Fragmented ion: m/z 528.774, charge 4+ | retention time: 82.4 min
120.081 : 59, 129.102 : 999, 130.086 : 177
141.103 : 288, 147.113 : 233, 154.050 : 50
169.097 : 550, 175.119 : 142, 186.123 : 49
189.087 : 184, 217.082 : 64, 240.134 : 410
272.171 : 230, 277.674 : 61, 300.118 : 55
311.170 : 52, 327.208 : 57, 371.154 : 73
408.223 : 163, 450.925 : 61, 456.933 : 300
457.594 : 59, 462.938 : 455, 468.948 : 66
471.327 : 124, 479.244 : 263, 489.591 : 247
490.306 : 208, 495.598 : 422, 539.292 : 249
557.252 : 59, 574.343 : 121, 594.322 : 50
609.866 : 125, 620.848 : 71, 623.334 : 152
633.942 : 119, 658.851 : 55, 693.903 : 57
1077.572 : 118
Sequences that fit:
  SETAPAAPAAPAPAEKT[Phospho]PVKK	90%
Mods: phosphorylation on T17
Elemental formula: C90H151N24O32P
Protein: Histone H1.4 (H1-4, P10412)
Protein's organism: Homo sapiens
Measured neutral mass: 2111.067 Da
Peaks accounted for: 129.102: y1-H2O; 495.598: y14+++; 240.134: internal APA; 539.292: y9++; 147.113: y1; 490.306: y9-H3PO4++; 189.087: a2; 130.086: y1-NH3; 408.223: internal PAAPA; 623.334: y11++; 609.866: y12-H3PO4++; 471.327: y4; 574.343: y11-H3PO4++; 1077.572: y9; 371.154: b4-H2O; 217.082: b2; 557.252: b6; 693.903: y14-H3PO4++; 658.851: y12++; 300.118: b3-H2O; 311.170: internal APAA; 594.322: internal PAPAEK

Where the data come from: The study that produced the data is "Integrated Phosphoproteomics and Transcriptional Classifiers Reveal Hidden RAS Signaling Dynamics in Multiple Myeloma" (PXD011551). The origin of the sample is Homo sapiens. Phosphoproteomics of human multiple myeloma cell lines to study RAS-related signaling. Here two lines, MM.1S and AMO-1, are profiled in three biological replicates each, label-free. Experimental condition: health: multiple myeloma; strain: MM.1S; extract: phosphopeptide enrichment (Fe3+-IMAC). Protein digestion was performed with trypsin. Which instrument and fragmentation? Q Exactive Plus and HCD.